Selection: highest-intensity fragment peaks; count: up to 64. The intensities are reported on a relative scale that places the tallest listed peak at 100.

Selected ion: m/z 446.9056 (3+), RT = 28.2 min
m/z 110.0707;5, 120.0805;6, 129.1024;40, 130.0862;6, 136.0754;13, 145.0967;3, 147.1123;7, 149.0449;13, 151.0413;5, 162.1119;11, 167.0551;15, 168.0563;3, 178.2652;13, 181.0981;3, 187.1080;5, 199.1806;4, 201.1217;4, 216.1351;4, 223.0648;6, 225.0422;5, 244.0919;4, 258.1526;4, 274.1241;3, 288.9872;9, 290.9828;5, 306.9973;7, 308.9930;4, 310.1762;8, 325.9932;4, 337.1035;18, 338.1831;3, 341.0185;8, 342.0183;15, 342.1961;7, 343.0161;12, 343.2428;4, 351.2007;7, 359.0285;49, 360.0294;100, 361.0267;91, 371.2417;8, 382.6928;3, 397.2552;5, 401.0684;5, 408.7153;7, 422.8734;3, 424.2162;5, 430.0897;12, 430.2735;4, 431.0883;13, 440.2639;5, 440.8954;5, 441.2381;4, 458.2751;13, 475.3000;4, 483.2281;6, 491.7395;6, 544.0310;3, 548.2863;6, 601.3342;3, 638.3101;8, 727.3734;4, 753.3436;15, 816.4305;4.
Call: RTLSKDDVNYK
Confidence: secure, 99%
Modified residues: none
Formula: C57H95N17O20
Theoretical neutral mass: 1337.6939 Da
Protein's organism: Homo sapiens
Observed mass: 1337.695 Da
Residues whose order the peaks leave open: R1-T2
Matched peaks: {"y_1-18": 129.10, "y_6": 753.34, "b_4": 458.28, "immonium Y": 136.08, "y_5": 638.31, "b_3": 371.24, "y_2": 310.18, "b_7^2": 408.72, "b_6^2": 351.20, "b_6-18^2": 342.20, "y_1": 147.11, "y_1-17": 130.09, "y_3": 424.22, "precursor-18^3": 440.90, "b_4-18": 440.26, "precursor-17^3": 441.24, "a_3": 343.24, "b_7": 816.43, "b_2": 258.15}

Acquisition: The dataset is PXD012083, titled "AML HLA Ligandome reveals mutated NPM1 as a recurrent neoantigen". The sample was obtained from Homo sapiens. Conditions of this sample: clinical group: acute myeloid leukemia; extract: HLA-bound peptides (immunoprecipitation). There was no protease digestion in this experiment. Fragmentation used: HCD.